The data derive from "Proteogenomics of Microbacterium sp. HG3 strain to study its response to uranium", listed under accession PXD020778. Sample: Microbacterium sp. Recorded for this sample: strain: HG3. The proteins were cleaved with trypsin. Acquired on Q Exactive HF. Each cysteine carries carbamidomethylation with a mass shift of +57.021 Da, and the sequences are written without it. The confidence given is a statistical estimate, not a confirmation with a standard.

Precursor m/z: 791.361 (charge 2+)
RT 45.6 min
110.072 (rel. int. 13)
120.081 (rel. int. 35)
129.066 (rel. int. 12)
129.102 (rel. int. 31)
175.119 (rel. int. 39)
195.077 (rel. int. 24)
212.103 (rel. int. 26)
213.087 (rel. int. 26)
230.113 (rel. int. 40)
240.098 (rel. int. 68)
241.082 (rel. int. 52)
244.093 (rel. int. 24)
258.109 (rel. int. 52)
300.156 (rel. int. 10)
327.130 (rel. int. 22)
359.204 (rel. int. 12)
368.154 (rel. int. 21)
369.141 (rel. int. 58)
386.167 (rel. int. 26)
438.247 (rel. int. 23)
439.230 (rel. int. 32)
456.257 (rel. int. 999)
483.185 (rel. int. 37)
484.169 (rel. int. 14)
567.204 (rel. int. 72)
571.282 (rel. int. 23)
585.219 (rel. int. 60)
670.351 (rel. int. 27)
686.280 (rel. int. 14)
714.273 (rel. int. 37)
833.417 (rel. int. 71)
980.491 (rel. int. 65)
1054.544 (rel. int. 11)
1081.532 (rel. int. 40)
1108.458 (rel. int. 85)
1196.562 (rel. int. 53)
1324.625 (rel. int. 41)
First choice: QEQDTFYVDPPSR, 0.99
Elemental formula: C69H100N18O25
Calculated monoisotopic mass: 1580.7107 Da
Intensity explained: 88%
Order not fixed by the main ion series: Q1-E2, P11-S12
Peak annotations: Imm-F at 120.081, y1 at 175.119, internal DP at 213.087, a2 at 230.113, b2-H2O at 240.098, b2-NH3 at 241.082, internal QD at 244.093, b2 at 258.109, y3 at 359.204, b3-H2O at 368.154, b3-NH3 at 369.141, b3 at 386.167, y4-H2O at 438.247, y4-NH3 at 439.230, y4 at 456.257, b4-H2O at 483.185, b4-NH3 at 484.169, y5 at 571.282, b5-NH3 at 585.219, y6 at 670.351, y7 at 833.417, y8 at 980.491, y9 at 1081.532, b9-H2O at 1108.458, y10 at 1196.562, y11 at 1324.625